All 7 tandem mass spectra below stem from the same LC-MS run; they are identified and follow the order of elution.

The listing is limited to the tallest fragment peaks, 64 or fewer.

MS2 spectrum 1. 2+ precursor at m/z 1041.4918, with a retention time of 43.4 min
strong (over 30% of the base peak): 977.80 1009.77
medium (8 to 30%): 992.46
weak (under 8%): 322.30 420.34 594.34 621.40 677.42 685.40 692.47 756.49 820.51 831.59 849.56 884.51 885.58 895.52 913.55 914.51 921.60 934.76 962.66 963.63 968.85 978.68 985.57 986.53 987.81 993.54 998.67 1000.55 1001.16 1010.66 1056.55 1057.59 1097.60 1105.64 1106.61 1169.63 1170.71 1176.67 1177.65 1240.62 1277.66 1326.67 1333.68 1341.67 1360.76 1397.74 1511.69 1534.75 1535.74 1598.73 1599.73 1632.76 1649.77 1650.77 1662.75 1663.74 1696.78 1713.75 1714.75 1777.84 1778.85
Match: [iTRAQ8plex]-DSSM[Oxidation]TAIATQASM[Oxidation]EFR [90%]
Annotation: 420.34 [b1] | 1056.55 [y9] | 985.57 [y8] | 913.55 [b6] | 1662.75 [y15] | 1169.63 [y10] | 1663.74 [y15 13C] | 1097.60 [b8] | 1057.59 [y9 13C] | 986.53 [y8 13C] | 685.40 [y5] | 1397.74 [b11] | 914.51 [b6 13C] | 1326.67 [b10]

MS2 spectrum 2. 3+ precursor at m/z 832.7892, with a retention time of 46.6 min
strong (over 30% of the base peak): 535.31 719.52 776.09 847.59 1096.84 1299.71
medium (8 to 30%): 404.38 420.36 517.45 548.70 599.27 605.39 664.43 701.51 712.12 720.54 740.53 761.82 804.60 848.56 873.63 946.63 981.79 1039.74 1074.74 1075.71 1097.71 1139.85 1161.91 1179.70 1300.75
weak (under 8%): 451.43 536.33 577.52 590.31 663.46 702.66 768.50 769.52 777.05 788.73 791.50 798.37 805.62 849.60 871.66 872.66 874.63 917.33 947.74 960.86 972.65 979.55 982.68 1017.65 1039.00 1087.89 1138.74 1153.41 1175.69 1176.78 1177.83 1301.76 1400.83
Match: [iTRAQ8plex]-DDEK[iTRAQ8plex]TPQGAVPAYLLDR [99%]
Annotation: 847.59 [y7] | 1096.84 [b4] | 776.09 [b9++] | 535.31 [b2] | 1299.71 [y12] | 848.56 [y7 13C] | 981.79 [y15++] | 420.36 [b1] | 1300.75 [y12 13C] | 1074.74 [y10] | 712.12 [b7++] | 1097.71 [b4 13C] | 946.63 [y8] | 1179.70 [b5-H2O] | 1075.71 [y10 13C] | 740.53 [b8++] | 664.43 [b3] | 1161.91 [b16++] | 517.45 [b2-H2O] | 917.33 [y14++] | 972.65 [y15-H2O++] | 1017.65 [y9] | 1400.83 [y13] | 947.74 [y8 13C] | 536.33 [b2 13C]

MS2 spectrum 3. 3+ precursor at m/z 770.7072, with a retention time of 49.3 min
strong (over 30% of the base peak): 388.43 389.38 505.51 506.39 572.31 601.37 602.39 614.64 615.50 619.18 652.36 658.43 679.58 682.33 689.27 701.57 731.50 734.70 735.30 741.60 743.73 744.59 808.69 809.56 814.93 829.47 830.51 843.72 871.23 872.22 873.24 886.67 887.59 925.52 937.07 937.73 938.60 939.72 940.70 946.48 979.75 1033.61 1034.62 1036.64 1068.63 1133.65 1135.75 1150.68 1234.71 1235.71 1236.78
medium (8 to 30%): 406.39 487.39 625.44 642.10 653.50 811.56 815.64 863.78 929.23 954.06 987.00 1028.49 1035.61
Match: [iTRAQ8plex]-QAAAYGLGVM[Oxidation]AQFGGDDYR [90%]
Annotation: 872.22 [b15++] | 814.93 [b13++] | 979.75 [b7] | 829.47 [y7] | 682.33 [y6] | 741.60 [b12++] | 830.51 [y7 13C] | 1068.63 [b18++] | 1036.64 [b8] | 1135.75 [b9] | 843.72 [b14++] | 487.39 [b2-NH3] | 625.44 [y5] | 642.10 [b10++] | 987.00 [b17++] | 811.56 [y7-H2O] | 1028.49 [y9]

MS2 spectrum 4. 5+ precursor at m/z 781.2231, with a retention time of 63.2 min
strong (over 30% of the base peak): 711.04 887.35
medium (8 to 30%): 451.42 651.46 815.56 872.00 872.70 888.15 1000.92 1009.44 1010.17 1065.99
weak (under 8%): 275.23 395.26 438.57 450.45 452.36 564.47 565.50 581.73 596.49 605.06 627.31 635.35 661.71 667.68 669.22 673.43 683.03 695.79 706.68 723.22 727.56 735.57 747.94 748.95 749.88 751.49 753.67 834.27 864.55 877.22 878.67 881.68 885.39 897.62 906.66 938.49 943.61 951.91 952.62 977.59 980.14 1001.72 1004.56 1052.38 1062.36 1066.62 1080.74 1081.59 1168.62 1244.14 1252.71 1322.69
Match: [iTRAQ8plex]-GLLPRPQADFDDLC[Carbamidomethyl]NLPELNEANLLQSLK[iTRAQ8plex] [90%]
Annotation: 887.35 [y13++] | 711.04 [b16+++] | 1065.99 [b16++] | 1009.44 [b15++] | 451.42 [y1] | 815.56 [b12++] | 651.46 [y3] | 1000.92 [y15++] | 872.00 [b13++] | 1066.62 [b7] | 564.47 [y2] | 452.36 [y1 13C] | 1252.71 [b9] | 1080.74 [y16++]

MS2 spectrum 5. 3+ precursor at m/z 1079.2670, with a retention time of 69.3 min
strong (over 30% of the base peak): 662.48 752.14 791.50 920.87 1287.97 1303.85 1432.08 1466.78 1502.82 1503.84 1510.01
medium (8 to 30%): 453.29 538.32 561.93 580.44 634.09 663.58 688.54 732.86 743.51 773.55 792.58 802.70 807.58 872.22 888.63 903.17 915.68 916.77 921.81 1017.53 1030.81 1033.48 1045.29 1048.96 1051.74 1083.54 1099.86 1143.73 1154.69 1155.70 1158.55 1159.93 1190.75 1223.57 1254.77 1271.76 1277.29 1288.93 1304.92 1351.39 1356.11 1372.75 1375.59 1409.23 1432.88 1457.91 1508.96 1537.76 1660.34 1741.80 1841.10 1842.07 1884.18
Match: [iTRAQ8plex]-TLLGIIDC[Carbamidomethyl]IQAPAAVLQAYEEPGGK[iTRAQ8plex] [99%]
Annotation: 1502.82 [b11] | 1287.97 [b21++] | 662.48 [y4] | 1503.84 [b11 13C] | 791.50 [y5] | 920.87 [b15++ or y6] | 752.14 [b11++] | 1432.08 [b10] | 1303.85 [b9] | 1083.54 [y7] | 1030.81 [b7] | 1304.92 [b9 13C] | 1154.69 [y8] | 663.58 [y4 13C] | 792.58 [y5 13C] | 802.70 [b5] | 915.68 [b6] | 1155.70 [y8 13C] | 1432.88 [b10 13C] | 1841.10 [b15] | 773.55 [y5-H2O] | 1223.57 [b20++] | 903.17 [y15++] | 1190.75 [b8]

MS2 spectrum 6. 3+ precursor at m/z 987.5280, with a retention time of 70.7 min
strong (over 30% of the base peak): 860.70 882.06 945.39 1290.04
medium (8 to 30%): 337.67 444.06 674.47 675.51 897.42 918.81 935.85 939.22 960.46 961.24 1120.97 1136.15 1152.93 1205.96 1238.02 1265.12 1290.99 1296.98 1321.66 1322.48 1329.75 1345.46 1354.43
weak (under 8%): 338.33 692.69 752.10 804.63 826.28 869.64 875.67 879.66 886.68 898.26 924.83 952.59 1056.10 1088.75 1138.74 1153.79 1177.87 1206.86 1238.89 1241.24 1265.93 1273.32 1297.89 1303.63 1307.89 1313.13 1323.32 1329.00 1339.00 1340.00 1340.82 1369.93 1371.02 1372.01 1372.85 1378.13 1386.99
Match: [Acetyl]-M[Oxidation]EPAGLEQILK[iTRAQ8plex]ELLM[Oxidation]PDTERIR [90%]
Annotation: 1321.66 [y20++] | 674.47 [y5] | 337.67 [y5++] | 1152.93 [y16++] | 897.42 [b8-NH3] | 1238.02 [y18++] | 444.06 [y3 or y7++] | 675.51 [y5 13C] | 1273.32 [y19++] | 898.26 [b8-NH3 13C]

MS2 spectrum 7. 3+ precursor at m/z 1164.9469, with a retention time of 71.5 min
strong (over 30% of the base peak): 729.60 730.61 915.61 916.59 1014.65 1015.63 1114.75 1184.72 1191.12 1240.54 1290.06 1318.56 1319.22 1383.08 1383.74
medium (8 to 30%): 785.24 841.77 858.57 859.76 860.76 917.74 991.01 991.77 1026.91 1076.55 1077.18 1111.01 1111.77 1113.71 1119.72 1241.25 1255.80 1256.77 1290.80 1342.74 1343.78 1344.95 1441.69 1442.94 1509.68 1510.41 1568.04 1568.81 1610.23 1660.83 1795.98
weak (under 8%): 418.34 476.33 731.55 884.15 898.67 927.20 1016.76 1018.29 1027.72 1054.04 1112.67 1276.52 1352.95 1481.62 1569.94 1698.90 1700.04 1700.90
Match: [iTRAQ8plex]-ILTVEDHYYEGGIGEAVSAAVVGEPGVTVTR [99%]
Annotation: 915.61 [y9] | 1383.08 [b24++] | 729.60 [y7] | 1290.06 [b22++] | 1240.54 [b21++] | 1014.65 [y10] | 730.61 [y7 13C] | 1318.56 [b23++] | 1184.72 [y12] | 1015.63 [y10 13C] | 916.59 [y9 13C] | 1113.71 [y11] | 1509.68 [b27++] | 1026.91 [b16++] | 1342.74 [y14] | 858.57 [y8] | 1255.80 [y13] | 860.76 [b5] | 1256.77 [y13 13C] | 841.77 [b12++ or y18-NH3++] | 991.01 [b15++] | 1119.72 [b18++] | 1698.90 [y18] | 1700.04 [y18 13C] | 1481.62 [y29++] | 476.33 [y4] | 418.34 [b1]

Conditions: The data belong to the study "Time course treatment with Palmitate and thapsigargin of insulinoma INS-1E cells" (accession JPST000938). Sample species: Rattus rattus. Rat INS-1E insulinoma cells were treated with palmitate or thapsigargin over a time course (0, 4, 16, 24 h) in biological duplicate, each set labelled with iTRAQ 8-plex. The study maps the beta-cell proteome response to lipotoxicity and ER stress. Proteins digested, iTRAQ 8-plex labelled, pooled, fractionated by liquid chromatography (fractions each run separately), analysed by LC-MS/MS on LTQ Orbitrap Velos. Experimental condition: material: INS-1E insulinoma cells; strain: INS-1E. Proteolysis: trypsin. For these measurements the instrument was LTQ Orbitrap Velos and fragmentation was done by CID. Fragment tolerance: 0.5 m/z.